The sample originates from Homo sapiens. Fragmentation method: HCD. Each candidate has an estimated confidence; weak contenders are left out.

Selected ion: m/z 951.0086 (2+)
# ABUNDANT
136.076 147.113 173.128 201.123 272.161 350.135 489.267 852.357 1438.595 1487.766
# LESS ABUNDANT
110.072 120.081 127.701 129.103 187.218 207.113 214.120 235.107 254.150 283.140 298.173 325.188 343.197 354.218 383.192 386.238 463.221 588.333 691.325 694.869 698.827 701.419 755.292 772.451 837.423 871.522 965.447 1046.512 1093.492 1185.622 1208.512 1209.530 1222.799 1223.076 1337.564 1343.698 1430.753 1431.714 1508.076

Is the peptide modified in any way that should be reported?
No, there is none to report.

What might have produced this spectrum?
SLAAAGSGTDAQVALVNEVK
Assignment confidence: 99%

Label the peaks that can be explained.
129.103 [y1-H2O], 147.113 [y1], 173.128 [a2], 201.123 [b2], 214.120 [int(VN)], 254.150 [b3-H2O], 272.161 [b3], 325.188 [b4-H2O], 343.197 [b4], 489.267 [y4], 588.333 [y5], 701.419 [y6], 772.451 [y7], 871.522 [y8], 1430.753 [y14], 1487.766 [y15]

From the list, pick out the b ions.
b2, b3 and b4.

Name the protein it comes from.
E3 ubiquitin-protein ligase HUWE1 (HUWE1, Q7Z6Z7), residues 2138 to 2157.

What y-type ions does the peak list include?
y1, y4, y5, y6, y7, y8, y14 and y15.

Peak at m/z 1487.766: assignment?
At m/z 1487.766 the ion is y15, which denotes the last 15 residues (GSGTDAQVALVNEVK), charge 1+.